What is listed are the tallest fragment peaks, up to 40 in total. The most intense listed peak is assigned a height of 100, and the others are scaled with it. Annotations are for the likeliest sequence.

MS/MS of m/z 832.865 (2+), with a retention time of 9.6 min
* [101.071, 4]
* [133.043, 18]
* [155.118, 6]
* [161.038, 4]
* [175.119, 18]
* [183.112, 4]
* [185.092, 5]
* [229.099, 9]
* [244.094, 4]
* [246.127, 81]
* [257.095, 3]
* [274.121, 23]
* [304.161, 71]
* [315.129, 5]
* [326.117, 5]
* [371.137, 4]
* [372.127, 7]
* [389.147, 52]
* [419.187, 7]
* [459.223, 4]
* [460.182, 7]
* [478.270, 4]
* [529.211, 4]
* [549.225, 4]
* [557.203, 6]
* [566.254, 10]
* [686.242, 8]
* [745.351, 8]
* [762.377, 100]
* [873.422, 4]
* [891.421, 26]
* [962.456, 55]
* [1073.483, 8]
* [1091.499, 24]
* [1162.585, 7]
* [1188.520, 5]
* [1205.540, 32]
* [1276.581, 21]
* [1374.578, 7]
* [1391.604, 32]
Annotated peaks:
133.043	a1
175.119	y1
244.094	internal NE
246.127	a2
274.121	b2
304.161	y2
315.129	internal ANE
371.137	b3-H2O
389.147	b3
419.187	y3
459.223	internal PVFD
460.182	b4
549.225	y4-NH3
557.203	b5-NH3
566.254	y4
686.242	b6-NH3
745.351	y6-NH3
762.377	y6
891.421	y7
962.456	y8
1073.483	y9-H2O
1091.499	y9
1188.520	y10-NH3
1205.540	y10
1276.581	y11
1374.578	y12-NH3
1391.604	y12
Best match: C(+57.02)LDANEAEPVFDER - high, 99%
Modifications: carbamidomethylation on C1 | Calculated monoisotopic mass: 1663.7148 Da | Backbone bonds with an ion: 11 of 13 | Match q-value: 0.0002 | Order not shown by the fragments: C1-L2, P9-V10

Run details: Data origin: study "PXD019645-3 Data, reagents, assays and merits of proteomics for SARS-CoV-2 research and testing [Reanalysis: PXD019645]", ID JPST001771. Experimental condition: material: cells. Proteins were proteolysed with trypsin. MS/MS acquired on Orbitrap Fusion Lumos.